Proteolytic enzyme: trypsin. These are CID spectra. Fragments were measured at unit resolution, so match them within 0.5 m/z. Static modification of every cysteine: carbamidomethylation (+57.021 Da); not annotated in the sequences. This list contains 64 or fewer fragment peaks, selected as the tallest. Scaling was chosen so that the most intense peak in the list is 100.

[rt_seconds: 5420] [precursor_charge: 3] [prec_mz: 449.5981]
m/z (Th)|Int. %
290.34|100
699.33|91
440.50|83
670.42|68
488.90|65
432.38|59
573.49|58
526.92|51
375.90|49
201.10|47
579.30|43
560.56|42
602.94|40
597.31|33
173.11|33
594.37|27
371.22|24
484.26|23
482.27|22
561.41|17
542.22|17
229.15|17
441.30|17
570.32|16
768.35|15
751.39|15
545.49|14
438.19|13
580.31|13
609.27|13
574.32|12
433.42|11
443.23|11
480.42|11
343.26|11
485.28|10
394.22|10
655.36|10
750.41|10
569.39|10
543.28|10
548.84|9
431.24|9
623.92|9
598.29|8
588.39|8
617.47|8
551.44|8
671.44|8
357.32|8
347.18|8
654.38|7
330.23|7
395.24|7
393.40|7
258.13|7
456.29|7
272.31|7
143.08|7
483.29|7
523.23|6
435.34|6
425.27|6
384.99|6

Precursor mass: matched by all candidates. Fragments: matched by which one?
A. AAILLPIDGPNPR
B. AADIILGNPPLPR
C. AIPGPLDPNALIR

The peptide is AADIILGNPPLPR (B). Matching the b and y ions to the spectrum gives 10 for A, 19 for B and 2 for C.

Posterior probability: 0.99
Marked peaks: 143.08 [b2] | 258.13 [b3] | 290.34 [b6-H2O^2+ or y5^2+] | 347.18 [y6^2+] | 371.22 [b4] | 375.90 [y7^2+] | 432.38 [y8^2+] | 456.29 [a5] | 482.27 [y4] | 483.29 [y4 isotope] | 484.26 [b5] | 485.28 [b5 isotope] | 488.90 [y9^2+] | 545.49 [y10^2+] | 579.30 [y5] | 580.31 [y5 isotope] | 597.31 [b6] | 598.29 [b6 isotope] | 602.94 [y11^2+] | 654.38 [b7] | 750.41 [y7] | 768.35 [b8]